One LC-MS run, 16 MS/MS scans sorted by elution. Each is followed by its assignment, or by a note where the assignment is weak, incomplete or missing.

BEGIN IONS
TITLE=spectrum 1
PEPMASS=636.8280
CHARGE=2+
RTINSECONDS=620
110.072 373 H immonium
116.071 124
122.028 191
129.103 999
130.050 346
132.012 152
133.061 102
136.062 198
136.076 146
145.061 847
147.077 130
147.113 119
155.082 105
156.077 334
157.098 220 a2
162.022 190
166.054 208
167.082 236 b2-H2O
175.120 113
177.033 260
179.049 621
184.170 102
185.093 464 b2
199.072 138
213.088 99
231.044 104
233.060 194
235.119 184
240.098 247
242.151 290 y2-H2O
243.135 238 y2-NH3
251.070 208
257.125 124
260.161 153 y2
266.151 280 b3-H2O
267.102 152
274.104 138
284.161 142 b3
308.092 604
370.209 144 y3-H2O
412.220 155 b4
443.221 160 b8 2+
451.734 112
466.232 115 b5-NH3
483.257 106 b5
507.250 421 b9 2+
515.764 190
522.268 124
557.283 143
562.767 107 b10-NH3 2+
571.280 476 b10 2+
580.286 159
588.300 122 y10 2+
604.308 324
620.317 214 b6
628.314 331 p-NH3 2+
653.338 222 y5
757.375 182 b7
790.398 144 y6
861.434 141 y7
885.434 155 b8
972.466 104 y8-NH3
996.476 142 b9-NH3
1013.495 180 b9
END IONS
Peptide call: PSVQAHHQQQL 0.99
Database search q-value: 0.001; Residues whose order the peaks leave open: none

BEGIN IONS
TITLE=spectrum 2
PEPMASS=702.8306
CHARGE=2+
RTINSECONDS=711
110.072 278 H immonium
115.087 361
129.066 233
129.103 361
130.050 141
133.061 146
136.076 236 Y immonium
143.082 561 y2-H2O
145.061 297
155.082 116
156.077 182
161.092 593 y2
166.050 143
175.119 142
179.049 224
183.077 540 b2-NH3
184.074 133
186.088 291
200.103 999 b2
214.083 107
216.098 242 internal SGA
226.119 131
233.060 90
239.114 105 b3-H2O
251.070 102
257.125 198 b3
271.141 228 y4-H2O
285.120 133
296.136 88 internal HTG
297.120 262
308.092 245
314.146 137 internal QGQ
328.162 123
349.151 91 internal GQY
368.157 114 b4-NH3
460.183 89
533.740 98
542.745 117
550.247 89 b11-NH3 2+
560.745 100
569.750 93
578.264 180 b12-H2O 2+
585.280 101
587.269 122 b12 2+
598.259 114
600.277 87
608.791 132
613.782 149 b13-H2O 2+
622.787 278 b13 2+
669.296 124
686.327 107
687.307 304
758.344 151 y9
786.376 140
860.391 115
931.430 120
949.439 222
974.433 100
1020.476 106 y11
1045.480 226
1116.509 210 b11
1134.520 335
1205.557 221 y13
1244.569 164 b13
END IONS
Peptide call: AQGQYVHTGSSGAAA 0.70 or AAQGQYVHTGSSGAA 0.15
The evidence is split between these peptides.

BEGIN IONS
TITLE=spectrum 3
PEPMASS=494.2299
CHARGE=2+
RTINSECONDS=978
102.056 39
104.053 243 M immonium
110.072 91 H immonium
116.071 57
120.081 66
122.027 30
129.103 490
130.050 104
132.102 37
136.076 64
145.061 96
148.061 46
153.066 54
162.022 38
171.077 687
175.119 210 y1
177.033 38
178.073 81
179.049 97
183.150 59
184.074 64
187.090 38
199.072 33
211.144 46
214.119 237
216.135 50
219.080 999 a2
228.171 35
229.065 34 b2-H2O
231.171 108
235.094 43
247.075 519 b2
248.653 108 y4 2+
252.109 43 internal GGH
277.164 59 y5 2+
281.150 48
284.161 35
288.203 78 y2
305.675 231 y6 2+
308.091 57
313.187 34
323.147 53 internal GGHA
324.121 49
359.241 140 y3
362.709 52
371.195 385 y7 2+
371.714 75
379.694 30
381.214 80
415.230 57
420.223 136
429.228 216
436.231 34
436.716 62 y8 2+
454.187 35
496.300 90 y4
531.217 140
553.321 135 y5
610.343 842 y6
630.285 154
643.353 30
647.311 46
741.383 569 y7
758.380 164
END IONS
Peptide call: DMMGGHAIR 0.99
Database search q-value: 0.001; Residues whose order the peaks leave open: none

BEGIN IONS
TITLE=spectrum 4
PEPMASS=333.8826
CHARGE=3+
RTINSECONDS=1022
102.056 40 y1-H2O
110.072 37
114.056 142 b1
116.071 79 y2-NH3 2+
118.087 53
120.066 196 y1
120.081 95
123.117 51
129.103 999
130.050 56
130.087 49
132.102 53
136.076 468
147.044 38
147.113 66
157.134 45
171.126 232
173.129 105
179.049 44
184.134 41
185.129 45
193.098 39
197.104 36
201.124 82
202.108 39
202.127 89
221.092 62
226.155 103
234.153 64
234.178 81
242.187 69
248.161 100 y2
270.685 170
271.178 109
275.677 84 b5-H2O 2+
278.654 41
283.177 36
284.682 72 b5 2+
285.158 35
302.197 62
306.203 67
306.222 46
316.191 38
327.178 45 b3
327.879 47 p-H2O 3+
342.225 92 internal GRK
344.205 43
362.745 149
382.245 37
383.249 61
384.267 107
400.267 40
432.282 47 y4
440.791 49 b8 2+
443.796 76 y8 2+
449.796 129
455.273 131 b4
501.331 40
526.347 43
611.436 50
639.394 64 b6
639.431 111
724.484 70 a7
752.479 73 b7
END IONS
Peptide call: (+42.01)-AGRKLALKT 0.99
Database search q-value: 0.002; Residues whose order the peaks leave open: G2-R3

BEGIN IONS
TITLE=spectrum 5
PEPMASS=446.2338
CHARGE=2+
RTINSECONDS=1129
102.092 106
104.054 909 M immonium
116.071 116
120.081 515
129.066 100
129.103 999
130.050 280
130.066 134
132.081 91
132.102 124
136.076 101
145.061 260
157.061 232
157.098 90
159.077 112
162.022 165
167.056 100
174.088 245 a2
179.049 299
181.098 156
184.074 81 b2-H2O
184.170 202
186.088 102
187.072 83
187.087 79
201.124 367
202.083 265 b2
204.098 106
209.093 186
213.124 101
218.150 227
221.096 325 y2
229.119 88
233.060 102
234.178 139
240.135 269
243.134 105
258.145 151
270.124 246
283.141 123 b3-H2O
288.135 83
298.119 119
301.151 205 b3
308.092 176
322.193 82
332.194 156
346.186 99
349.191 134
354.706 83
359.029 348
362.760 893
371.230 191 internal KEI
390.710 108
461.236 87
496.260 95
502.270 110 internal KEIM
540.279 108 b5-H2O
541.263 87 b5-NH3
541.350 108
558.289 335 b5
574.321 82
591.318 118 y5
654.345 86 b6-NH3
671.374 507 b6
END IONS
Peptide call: NSVKEIMA 0.95
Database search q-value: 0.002; Residues whose order the peaks leave open: N1-S2, K4-E5, M7-A8

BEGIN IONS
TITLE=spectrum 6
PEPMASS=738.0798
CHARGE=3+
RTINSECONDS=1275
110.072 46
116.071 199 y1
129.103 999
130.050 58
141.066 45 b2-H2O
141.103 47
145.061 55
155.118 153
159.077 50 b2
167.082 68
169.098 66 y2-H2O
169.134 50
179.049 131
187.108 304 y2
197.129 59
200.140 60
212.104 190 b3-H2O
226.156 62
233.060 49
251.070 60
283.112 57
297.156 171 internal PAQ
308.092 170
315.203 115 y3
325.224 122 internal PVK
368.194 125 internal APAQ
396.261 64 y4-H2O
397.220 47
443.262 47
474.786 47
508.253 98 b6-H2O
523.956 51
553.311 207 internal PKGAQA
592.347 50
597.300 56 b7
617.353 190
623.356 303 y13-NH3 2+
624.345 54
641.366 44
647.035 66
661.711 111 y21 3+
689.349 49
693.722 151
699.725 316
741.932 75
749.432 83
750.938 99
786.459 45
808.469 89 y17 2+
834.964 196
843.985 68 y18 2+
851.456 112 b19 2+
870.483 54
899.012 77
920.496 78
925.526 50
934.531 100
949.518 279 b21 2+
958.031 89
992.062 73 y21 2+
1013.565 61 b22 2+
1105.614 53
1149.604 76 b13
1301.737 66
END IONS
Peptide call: ASAPAQAPKGAQAPKGAQAPVKAP 0.90
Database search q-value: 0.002; Residues whose order the peaks leave open: A1-S2, P4-Q6, P8-A13, P14-A19, P20-V21

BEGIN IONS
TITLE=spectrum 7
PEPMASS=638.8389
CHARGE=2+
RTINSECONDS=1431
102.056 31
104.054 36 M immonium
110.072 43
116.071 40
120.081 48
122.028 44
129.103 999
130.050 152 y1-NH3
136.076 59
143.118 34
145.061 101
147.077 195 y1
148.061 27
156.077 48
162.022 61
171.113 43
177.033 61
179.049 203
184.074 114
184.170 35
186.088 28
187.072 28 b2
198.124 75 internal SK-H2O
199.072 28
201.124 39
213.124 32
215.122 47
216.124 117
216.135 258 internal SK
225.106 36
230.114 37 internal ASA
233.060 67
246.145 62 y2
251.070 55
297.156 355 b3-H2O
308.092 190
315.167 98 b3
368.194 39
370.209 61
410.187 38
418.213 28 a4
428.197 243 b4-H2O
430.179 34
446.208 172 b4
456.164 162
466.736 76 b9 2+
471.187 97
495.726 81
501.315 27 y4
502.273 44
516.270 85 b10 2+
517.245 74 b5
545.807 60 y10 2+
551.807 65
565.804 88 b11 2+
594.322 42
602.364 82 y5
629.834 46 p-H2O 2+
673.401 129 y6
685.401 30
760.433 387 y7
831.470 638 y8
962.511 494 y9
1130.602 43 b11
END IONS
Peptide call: (+42.01)-GSKMASATRVVQ 0.99
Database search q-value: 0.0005; Residues whose order the peaks leave open: G1-S2

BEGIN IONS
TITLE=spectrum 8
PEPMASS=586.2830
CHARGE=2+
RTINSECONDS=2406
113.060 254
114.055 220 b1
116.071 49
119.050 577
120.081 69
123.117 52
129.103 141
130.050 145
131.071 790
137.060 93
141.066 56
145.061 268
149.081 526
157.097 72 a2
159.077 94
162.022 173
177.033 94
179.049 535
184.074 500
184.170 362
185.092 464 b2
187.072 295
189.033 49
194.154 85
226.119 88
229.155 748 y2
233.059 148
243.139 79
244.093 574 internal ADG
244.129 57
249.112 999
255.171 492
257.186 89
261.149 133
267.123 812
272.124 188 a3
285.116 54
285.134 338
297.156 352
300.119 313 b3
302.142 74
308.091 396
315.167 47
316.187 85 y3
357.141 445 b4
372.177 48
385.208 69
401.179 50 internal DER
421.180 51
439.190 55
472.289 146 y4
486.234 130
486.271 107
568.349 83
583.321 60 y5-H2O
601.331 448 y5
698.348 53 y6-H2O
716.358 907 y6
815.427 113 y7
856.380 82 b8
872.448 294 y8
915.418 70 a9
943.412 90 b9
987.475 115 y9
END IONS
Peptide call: (+42.01)-AADGVDERSPL 0.99
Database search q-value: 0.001; Residues whose order the peaks leave open: P10-L11

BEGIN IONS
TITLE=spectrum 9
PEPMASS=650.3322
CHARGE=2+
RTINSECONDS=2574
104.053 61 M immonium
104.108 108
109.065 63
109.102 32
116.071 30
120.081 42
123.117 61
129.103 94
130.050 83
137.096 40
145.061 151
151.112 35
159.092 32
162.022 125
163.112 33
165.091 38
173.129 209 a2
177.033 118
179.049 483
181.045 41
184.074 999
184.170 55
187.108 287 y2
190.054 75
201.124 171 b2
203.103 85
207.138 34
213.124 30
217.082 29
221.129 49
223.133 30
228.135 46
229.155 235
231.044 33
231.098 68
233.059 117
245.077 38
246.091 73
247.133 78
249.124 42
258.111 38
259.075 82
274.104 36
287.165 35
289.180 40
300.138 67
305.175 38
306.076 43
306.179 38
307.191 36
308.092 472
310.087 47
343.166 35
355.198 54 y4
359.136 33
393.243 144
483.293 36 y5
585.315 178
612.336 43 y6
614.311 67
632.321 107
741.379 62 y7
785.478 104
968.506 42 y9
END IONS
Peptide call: SLMNLEEKPAPA 0.99
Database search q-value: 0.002; Residues whose order the peaks leave open: S1-L2, N4-L5, P9-A10, P11-A12

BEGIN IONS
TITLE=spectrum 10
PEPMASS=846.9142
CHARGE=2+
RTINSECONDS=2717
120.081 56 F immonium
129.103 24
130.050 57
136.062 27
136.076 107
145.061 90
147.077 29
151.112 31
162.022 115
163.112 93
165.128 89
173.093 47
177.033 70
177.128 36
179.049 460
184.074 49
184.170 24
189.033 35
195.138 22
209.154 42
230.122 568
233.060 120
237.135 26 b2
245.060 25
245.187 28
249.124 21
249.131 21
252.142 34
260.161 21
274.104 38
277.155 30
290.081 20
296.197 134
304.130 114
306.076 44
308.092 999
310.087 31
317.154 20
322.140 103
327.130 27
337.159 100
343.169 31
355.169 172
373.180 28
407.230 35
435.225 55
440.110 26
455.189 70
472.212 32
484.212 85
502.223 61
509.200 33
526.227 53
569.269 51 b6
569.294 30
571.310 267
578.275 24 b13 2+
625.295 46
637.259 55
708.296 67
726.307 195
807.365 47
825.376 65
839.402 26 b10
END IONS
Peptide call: VHTGSSGAAATQSLFTAS 0.60

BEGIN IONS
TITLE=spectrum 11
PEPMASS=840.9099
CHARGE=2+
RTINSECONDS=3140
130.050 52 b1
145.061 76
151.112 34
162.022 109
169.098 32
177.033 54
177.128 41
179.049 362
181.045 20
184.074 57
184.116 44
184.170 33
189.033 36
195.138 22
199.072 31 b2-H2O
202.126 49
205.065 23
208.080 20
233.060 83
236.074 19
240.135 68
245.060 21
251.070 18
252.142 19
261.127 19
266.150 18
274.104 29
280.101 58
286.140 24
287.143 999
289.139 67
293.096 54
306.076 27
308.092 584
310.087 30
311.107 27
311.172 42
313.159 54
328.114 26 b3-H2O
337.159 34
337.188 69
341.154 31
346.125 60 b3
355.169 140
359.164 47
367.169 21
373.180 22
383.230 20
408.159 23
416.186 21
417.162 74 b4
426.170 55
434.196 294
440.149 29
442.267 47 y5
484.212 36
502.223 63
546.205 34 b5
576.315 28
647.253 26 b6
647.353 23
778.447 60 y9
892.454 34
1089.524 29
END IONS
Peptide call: (+42.01)-SSEAETQQPPAAPAAAL 0.90
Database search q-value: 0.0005; Residues whose order the peaks leave open: S2-E3, P9-A12, P13-L17

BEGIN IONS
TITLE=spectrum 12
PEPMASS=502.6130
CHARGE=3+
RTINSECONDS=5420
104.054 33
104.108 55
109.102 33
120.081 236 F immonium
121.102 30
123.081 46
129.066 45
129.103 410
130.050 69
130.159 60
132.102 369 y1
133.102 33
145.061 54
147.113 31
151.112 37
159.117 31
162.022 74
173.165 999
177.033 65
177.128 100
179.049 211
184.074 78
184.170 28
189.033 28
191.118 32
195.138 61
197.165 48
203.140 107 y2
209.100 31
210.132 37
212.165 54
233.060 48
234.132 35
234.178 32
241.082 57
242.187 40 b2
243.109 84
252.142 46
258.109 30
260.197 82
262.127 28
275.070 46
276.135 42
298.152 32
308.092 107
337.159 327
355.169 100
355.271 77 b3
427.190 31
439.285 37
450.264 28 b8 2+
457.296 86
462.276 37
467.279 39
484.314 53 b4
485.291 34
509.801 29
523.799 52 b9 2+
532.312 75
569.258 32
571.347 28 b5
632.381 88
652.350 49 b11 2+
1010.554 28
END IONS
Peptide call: KLIESKEAFQEAL 0.99
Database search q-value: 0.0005; Residues whose order the peaks leave open: K1-L2, K6-A8, Q10-E11

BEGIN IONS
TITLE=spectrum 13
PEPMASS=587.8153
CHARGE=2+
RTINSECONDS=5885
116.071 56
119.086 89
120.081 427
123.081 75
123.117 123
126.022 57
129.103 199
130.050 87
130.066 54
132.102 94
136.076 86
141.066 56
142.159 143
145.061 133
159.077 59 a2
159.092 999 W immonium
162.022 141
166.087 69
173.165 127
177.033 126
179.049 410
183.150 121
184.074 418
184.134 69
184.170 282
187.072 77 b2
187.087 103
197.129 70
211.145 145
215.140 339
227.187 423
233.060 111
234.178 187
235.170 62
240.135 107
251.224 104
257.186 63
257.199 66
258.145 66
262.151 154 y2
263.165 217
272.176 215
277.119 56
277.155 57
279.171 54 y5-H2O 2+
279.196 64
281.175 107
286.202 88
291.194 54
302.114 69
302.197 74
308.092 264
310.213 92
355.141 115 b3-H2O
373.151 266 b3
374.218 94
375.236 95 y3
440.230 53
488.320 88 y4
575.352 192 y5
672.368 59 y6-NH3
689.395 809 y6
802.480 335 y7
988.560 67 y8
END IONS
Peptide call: ADWINSIIRS 0.99
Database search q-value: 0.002; Residues whose order the peaks leave open: A1-D2, R9-S10

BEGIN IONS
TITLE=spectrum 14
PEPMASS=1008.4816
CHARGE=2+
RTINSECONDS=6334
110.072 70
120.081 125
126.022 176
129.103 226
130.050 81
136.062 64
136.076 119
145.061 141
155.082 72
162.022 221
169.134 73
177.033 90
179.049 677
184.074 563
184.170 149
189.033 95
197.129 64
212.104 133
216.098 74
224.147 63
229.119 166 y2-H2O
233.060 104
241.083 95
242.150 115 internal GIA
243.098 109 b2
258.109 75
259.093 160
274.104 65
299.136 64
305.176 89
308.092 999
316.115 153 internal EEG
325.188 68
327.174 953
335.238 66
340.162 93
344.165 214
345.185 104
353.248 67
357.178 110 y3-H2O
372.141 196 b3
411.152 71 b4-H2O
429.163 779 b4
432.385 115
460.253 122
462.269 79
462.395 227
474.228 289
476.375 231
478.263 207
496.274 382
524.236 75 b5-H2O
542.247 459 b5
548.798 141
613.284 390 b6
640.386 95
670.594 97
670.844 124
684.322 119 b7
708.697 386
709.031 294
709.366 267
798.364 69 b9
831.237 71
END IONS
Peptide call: (+42.01)-AEEGIAAGGVMDVNTALQEV 0.90
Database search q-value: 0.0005; Residues whose order the peaks leave open: A1-E2, V10-V20

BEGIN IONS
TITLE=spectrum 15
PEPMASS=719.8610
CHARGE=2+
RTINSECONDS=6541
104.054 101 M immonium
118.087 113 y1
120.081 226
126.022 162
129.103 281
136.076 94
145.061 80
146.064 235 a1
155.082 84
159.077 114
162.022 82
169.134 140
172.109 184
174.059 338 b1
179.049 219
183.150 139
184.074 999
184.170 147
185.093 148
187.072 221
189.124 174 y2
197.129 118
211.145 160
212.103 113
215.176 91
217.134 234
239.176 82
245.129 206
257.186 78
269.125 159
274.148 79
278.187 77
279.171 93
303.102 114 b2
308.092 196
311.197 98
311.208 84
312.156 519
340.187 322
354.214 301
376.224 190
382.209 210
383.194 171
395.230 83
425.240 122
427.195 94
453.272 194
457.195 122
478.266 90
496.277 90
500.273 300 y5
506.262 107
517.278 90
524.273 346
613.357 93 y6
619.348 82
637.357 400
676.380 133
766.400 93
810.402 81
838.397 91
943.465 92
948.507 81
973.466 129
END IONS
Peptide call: (+42.01)-MEPSPLELPVDAV 0.90
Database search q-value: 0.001; Residues whose order the peaks leave open: P3-E7, P9-D11

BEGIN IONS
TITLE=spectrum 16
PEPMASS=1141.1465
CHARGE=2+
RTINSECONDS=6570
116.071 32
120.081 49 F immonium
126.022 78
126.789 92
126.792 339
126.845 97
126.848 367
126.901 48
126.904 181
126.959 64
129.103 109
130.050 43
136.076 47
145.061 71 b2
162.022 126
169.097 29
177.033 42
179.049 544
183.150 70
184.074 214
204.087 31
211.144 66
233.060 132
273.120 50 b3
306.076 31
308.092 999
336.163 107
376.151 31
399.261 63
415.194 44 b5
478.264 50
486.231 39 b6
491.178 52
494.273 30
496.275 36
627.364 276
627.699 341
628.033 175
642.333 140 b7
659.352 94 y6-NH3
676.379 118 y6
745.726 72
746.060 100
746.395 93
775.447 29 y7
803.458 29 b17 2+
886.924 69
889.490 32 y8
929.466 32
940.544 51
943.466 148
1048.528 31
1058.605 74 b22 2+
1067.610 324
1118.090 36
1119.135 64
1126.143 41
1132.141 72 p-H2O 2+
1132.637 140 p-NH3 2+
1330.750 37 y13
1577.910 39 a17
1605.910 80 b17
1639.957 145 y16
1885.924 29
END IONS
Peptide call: SGQAAARPLVATVGLNVPASVRF 0.90
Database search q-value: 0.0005; Residues whose order the peaks leave open: S1-G2, P8-V10, A11-L15, P18-R22

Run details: The biological source of the sample is Mus musculus. The sample: material: liver; strain: C57BL/KS; genotype: Lepr db/+; health: lean control; time: age 15 weeks. Enzyme field: none; sample not digested. Ions fragmented via HCD.